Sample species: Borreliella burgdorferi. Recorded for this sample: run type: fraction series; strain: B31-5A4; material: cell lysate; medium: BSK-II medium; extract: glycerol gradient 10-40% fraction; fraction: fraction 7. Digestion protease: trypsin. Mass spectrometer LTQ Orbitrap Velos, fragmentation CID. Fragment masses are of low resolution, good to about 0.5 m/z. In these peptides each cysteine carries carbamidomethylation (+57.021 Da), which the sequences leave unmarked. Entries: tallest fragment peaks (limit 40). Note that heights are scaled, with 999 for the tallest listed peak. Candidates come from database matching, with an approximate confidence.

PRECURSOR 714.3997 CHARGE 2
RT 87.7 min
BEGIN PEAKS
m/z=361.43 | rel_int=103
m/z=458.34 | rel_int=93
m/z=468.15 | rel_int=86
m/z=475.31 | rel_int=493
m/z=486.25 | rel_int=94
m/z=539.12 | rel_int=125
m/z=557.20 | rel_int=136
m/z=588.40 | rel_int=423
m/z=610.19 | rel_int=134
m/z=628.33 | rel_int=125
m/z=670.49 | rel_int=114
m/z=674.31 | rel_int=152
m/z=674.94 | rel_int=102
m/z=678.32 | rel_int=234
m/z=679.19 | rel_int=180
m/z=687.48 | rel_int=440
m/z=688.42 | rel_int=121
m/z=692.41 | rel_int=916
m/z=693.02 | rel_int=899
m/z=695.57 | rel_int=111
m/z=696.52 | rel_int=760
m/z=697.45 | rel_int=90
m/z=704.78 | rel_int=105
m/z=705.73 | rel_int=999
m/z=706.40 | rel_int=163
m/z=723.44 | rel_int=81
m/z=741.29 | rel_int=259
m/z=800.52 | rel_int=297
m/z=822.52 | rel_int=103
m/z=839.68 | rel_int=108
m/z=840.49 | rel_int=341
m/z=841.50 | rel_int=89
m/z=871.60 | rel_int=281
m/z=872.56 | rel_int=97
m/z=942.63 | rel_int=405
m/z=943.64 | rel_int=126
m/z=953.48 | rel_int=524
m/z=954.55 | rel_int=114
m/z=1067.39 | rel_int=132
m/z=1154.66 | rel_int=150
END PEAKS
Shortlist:
* EGDALAALVLNSVR (0.99)
Theoretical neutral mass: 1426.7780 Da
Bond coverage: 7 of 13
Source protein: Chaperonin GroEL (groEL, P0C923)
Location: 254-267
Protein's organism: Borreliella burgdorferi
Peptide ends: one end was not made by the enzyme
Order not fixed by the main ion series: E1-L5, N11-S12, V13-R14
Identified fragments: y4 at 475.31, y5 at 588.40, y6 at 687.48, y7 at 800.52, y8 at 871.60, y9 at 942.63, b5 at 486.25, b6 at 557.20, b7 at 628.33, b8 at 741.29, b9 at 840.49, b10 at 953.48, b12 at 1154.66, y6-NH3 at 670.49, b5-H2O at 468.15, b8-H2O at 723.44, b9-H2O at 822.52, a5 or y4-NH3 at 458.34, precursor-H2O++ at 705.73, y6 isotope at 688.42, b9 isotope at 841.50, y8 isotope at 872.56, y9 isotope at 943.64, b10 isotope at 954.55